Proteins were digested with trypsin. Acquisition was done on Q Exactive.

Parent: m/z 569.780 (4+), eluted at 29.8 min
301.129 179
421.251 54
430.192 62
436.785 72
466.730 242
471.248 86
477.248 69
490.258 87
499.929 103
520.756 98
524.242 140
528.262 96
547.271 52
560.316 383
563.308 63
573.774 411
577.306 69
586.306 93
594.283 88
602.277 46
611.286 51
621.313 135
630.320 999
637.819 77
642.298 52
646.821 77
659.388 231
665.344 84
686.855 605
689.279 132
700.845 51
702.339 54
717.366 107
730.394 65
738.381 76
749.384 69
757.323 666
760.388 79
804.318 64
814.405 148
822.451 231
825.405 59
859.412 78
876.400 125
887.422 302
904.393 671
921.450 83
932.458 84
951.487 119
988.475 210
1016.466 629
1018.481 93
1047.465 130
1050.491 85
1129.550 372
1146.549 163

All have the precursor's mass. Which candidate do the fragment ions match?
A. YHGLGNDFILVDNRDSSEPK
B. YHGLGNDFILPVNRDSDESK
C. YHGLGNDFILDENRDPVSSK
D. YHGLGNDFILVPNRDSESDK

YHGLGNDFILVDNRDSSEPK, listed as A. Matched ions (b and y): 16 for A, 11 for B, 11 for C and 13 for D.

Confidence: very strong, 99%
Identified fragments:
* 630.320 = y11²⁺
* 904.393 = b8
* 757.323 = b7
* 686.855 = y12²⁺
* 573.774 = y10²⁺
* 466.730 = y8²⁺
* 988.475 = y18²⁺
* 301.129 = b2
* 1146.549 = y10
* 524.242 = y9²⁺
* 621.313 = y11-H2O²⁺
* 1047.465 = y9
* 876.400 = a8
* 528.262 = b5
* 932.458 = y8
* 760.388 = y13²⁺
* 547.271 = y5
* 642.298 = b6